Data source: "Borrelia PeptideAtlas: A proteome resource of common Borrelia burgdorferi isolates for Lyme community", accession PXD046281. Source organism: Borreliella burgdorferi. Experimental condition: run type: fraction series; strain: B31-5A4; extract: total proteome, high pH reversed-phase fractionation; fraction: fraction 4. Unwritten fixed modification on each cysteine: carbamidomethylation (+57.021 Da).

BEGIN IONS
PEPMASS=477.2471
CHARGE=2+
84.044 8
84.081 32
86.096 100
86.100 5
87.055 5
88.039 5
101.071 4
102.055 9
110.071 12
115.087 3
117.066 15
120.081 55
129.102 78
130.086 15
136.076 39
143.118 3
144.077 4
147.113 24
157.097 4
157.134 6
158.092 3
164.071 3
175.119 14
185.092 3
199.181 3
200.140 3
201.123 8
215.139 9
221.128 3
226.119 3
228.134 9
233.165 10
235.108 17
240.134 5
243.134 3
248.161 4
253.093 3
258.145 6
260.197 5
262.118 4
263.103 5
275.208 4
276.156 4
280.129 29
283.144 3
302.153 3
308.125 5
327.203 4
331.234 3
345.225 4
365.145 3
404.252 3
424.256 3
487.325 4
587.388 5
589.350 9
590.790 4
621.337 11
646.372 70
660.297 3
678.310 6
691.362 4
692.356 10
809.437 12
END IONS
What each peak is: no ion series assigned
Assignment: no confident match